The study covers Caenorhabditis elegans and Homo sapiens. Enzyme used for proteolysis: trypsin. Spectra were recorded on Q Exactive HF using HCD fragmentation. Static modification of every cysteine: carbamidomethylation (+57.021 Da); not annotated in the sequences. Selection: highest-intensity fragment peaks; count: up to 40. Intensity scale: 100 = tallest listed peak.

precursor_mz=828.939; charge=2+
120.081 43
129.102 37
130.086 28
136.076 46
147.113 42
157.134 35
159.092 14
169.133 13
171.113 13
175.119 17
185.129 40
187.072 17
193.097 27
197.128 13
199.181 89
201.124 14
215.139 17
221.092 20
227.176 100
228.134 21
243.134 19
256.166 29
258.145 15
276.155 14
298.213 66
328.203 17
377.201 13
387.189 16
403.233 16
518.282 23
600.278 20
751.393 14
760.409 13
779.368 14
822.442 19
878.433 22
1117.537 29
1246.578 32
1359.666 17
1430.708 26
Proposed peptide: ILALEDQNLELEEK (very high)
Modifications: none
Elemental formula: C72H121N17O27
Theoretical neutral mass: 1655.8618 Da
Intensity explained: 63%
Annotated peaks: 147.113 y1 | 276.155 y2 | 518.282 y4 | 760.409 y6 | 1117.537 y9 | 1246.578 y10 | 1359.666 y11 | 1430.708 y12 | 227.176 b2 | 298.213 b3 | 129.102 y1-H2O | 130.086 y1-NH3 | 258.145 y2-H2O | 387.189 y3-H2O | 199.181 a2 | 157.134 int(LA-CO) | 185.129 int(LA) | 215.139 int(LE-CO) | 228.134 int(NL) | 243.134 int(LE)